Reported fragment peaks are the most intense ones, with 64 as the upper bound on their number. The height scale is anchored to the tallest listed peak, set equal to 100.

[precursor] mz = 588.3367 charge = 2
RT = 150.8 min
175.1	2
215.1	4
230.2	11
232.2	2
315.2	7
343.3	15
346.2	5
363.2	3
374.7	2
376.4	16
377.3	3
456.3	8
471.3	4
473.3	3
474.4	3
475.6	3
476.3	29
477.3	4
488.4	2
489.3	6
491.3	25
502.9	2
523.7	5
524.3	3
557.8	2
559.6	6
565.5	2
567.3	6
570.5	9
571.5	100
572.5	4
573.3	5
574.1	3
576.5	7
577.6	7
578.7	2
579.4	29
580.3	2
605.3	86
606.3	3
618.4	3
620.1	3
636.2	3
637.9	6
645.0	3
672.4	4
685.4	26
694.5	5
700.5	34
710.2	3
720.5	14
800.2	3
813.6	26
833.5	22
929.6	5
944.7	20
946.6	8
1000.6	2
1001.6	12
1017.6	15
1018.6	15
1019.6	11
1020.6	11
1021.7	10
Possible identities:
1. [+229.1629]-LLDELMGR (prob. 99%)
Modified residues: a TMT 6/10/11-plex tag on the N-terminus | Elemental formula: C48[13C]4H91N12[15N]O15S | Monoisotopic mass: 1174.6583 Da | Precursor mass error: +0.5 ppm | Matched intensity: 61% | Bonds covered: 7 of 7 | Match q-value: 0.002 | Protein: Luc7-like protein 3 (LUC7L3, O95232) | Location: 7-14 | Organism: Homo sapiens | Observed mass: 1174.659 Da | Stretches of unproven order: none
Peak identities:
175.1	2 <y1>
215.1	4 <y2-NH3>
230.2	11 <unassigned>
232.2	2 <y2>
315.2	7 <unassigned>
343.3	15 <b1>
346.2	5 <y3-NH3>
363.2	3 <y3>
374.7	2 <unassigned>
376.4	16 <unassigned>
377.3	3 <unassigned>
456.3	8 <b2>
471.3	4 <unassigned>
473.3	3 <unassigned>
474.4	3 <unassigned>
475.6	3 <unassigned>
476.3	29 <y4>
477.3	4 <y4 isotope>
488.4	2 <unassigned>
489.3	6 <unassigned>
491.3	25 <unassigned>
502.9	2 <unassigned>
523.7	5 <unassigned>
524.3	3 <unassigned>
557.8	2 <unassigned>
559.6	6 <unassigned>
565.5	2 <unassigned>
567.3	6 <unassigned>
570.5	9 <unassigned>
571.5	100 <b3>
572.5	4 <b3 isotope>
573.3	5 <unassigned>
574.1	3 <unassigned>
576.5	7 <unassigned>
577.6	7 <unassigned>
578.7	2 <unassigned>
579.4	29 <prec-H2O++>
580.3	2 <unassigned>
605.3	86 <y5>
606.3	3 <y5 isotope>
618.4	3 <unassigned>
620.1	3 <unassigned>
636.2	3 <unassigned>
637.9	6 <unassigned>
645.0	3 <unassigned>
672.4	4 <a4>
685.4	26 <unassigned>
694.5	5 <unassigned>
700.5	34 <b4>
710.2	3 <unassigned>
720.5	14 <y6>
800.2	3 <unassigned>
813.6	26 <b5>
833.5	22 <y7>
929.6	5 <unassigned>
944.7	20 <b6>
946.6	8 <unassigned>
1000.6	2 <unassigned>
1001.6	12 <b7>
1017.6	15 <unassigned>
1018.6	15 <unassigned>
1019.6	11 <unassigned>
1020.6	11 <unassigned>
1021.7	10 <unassigned>

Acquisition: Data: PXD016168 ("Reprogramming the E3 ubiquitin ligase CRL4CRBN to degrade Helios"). The sample originates from Homo sapiens. Proteins were subjected to digestion with trypsin. Fragment spectra were generated by CID and measured on Orbitrap Fusion Lumos. Low-resolution MS/MS; allow 0.5 m/z on fragment masses.